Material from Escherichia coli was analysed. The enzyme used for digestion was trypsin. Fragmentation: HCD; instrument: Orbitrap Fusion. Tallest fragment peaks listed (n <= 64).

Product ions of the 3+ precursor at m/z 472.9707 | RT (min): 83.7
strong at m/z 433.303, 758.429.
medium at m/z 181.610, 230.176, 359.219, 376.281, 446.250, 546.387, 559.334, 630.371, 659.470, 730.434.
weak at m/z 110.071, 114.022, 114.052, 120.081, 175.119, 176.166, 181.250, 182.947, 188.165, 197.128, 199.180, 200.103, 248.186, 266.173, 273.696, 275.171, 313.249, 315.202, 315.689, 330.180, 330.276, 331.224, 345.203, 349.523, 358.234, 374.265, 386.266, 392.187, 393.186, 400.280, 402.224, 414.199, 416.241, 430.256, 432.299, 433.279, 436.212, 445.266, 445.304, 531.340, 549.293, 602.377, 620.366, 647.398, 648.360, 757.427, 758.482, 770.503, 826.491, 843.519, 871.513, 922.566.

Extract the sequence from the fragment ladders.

Since the precursor at m/z 472.9707 has charge 3+, its neutral mass is 1415.890 Da.

From the C-terminus, the y series, with water plus one proton (19.018) as its origin:
y1 376.281: +357.263 = K(+229.16)
y2 433.303: +57.022 = G
y3 546.387: +113.084 = L/I
y4 659.470: +113.083 = L/I
End of the y ladder to MH+: 757.43 = unidentified residues

b-ion ladder, read starting at the N-terminus, from a single proton (1.007):
b1 331.224: +330.217 = T with the terminal +229.16
b2 446.250: +115.026 = D
b3 559.334: +113.084 = L/I
b4 630.371: +71.037 = A
b5 758.429: +128.058 = Q
b6 871.513: +113.084 = L/I
From the last b ion to the whole peptide (MH+ - H2O): 527.37 = unidentified residues

The match is the peptide (tmt)-TDIAQLLGK(tmt). Its calculated mass is 1415.875 Da. Caveat: nothing in these steps tells L from I.

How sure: very high, 99%
Peak annotations: 376.281 -> y1; 433.303 -> y2; 546.387 -> y3; 273.696 -> y3++; 659.470 -> y4; 331.224 -> b1; 446.250 -> b2; 559.334 -> b3; 630.371 -> b4; 758.429 -> b5; 871.513 -> b6; 770.503 -> y5-NH3; 531.340 -> a3; 602.377 -> a4; 730.434 -> a5; 843.519 -> a6; 200.103 -> internal-AQ